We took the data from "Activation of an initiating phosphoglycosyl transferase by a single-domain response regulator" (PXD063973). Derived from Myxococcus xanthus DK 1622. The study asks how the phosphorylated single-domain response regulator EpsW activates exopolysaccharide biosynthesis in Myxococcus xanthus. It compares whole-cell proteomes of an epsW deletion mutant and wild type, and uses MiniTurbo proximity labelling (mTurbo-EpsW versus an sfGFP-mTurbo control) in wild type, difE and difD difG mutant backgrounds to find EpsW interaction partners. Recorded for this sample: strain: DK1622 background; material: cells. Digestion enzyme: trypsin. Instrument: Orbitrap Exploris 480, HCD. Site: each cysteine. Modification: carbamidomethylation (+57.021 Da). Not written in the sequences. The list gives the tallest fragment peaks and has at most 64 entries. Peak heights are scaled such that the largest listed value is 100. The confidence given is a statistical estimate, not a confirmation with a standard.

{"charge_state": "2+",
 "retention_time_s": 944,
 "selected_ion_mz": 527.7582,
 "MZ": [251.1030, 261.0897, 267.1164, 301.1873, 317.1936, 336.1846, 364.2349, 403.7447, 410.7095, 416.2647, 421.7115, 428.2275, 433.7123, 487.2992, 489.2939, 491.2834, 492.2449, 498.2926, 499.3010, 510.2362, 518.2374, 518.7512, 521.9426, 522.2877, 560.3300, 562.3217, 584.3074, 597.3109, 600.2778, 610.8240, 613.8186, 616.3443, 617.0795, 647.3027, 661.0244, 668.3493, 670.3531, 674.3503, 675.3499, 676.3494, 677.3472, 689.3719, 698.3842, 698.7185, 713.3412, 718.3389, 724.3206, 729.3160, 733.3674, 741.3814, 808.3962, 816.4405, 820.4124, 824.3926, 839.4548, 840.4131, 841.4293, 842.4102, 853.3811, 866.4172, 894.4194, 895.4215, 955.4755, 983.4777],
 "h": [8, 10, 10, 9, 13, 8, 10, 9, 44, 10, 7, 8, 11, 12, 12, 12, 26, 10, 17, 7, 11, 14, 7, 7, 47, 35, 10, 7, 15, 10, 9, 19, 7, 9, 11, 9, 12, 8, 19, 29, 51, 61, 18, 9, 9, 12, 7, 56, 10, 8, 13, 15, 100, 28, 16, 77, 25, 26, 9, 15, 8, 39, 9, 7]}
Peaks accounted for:
ion	m/z
y6	820.41
y5	689.37
y4	560.33
y6++	410.71
y7++	492.24
parent-H2O++	518.75
y3	489.29
y5-H2O++	336.18
y7	983.48
Assignment: AYMEAWKR 98%
Elemental formula: C48H71N13O12S | Theoretical neutral mass: 1053.5066 Da | Precursor mass error: -4.5 ppm | Explained intensity: 27% | Cleavages seen: 5 of 7 | Protein: Vitamin B12-dependent ribonucleotide reductase (MXAN_2925, Q1D887) | Residues: 686-693 | Taxon: Myxococcus xanthus